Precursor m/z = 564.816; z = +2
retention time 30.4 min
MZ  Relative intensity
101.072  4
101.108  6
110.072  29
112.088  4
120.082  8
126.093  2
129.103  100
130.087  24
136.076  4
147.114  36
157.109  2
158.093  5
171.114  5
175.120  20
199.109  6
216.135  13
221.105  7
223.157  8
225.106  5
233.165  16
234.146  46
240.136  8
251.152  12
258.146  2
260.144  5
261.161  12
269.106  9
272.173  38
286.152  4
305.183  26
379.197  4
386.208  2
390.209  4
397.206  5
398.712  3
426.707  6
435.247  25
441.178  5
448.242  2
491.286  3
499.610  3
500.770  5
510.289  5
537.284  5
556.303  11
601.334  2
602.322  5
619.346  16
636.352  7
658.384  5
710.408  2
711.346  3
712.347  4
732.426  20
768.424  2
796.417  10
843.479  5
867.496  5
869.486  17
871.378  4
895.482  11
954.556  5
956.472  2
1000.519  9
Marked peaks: [(147.11, "y(1) +K"), (234.15, "y(2) +S"), (491.29, "y(5) +SAV"), (619.35, "y(6) +Q"), (732.43, "y(7) +I"), (869.49, "y(8) +H"), (435.25, "y(8)²⁺"), (1000.52, "y(9) +M"), (500.77, "y(9)²⁺"), (260.14, "b(2) +KM"), (397.21, "b(3) +H"), (510.29, "b(4) +I"), (796.42, "b(7) +QSA"), (398.71, "b(7)²⁺"), (895.48, "b(8) +V"), (448.24, "b(8)²⁺"), (129.10, "y(1)-H2O"), (130.09, "y(1)-NH3"), (216.14, "y(2)-H2O"), (601.33, "y(6)-H2O"), (602.32, "y(6)-NH3"), (379.20, "b(3)-H2O"), (101.11, "a(1)"), (768.42, "a(7)"), (867.50, "a(8)"), (556.30, "parent-NH3²⁺"), (171.11, "internal-AV"), (223.16, "internal-HI-CO"), (240.14, "internal-SAV-H2O"), (251.15, "internal-HI"), (258.15, "internal-SAV"), (269.11, "internal-MH"), (386.21, "internal-QSAV"), (101.07, "Q immonium"), (110.07, "H immonium")]
Plausible peptides:
1) KMHIQSAVSK, 0.99
Modified residues: none | Elemental formula: C48H85N15O14S | Calculated monoisotopic mass: 1127.6121 Da | Matched intensity: 68% | Bond coverage: 8 of 9 | Species: Homo sapiens | Measured neutral mass: 1127.617 Da | Residues the ladder does not order: S6-A7

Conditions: Sampled organism(s): Homo sapiens. Digest: trypsin. The method of fragmentation was HCD.